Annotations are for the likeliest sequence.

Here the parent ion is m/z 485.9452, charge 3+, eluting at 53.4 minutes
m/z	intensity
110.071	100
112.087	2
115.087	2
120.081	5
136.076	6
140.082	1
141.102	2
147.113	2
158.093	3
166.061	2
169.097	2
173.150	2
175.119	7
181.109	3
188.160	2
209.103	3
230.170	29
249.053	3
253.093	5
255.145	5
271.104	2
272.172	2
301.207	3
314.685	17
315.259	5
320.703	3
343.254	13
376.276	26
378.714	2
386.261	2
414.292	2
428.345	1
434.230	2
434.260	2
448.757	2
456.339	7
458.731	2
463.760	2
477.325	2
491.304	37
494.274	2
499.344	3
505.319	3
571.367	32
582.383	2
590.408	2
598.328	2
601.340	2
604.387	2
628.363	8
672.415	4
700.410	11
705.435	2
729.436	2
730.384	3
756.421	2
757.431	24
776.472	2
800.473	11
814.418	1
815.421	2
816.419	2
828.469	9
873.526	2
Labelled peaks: Imm-H at 110.071; AH-CO internal at 181.109; AH internal at 209.103; intact tag at 230.170; HD internal at 253.093; y3++ at 314.685; a1 at 315.259; b1 at 343.254; y1 at 376.276; y5++ at 378.714; a2 at 428.345; y6-H2O++ at 434.230; b2 at 456.339; y2 at 491.304; b3 at 571.367; y3 at 628.363; a4 at 672.415; b4 at 700.410; a5 at 729.436; y5 at 756.421; b5 at 757.431; a6 at 800.473; b6 at 828.469
Leading candidate: [TMT6plex]-LLDEGAHDK[TMT6plex] (prob. 99%)
Modified residues: a TMT 6/10/11-plex tag on the N-terminus and a TMT 6/10/11-plex tag on K9
Formula: C58[13C]8H108N14[15N]2O20
Theoretical neutral mass: 1454.8135 Da
Explained intensity: 78%
Bond coverage: 8 of 8
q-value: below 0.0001
Stretches of unproven order: none

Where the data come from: The sample material stems from Drosophila melanogaster. Conditions of this sample: extract: iPOND streptavidin pull-down of EdU-labelled nascent chromatin; multiplexed conditions: EdU pulse and thymidine chase replicates. Digestion: trypsin. The technique used to fragment the peptides was HCD.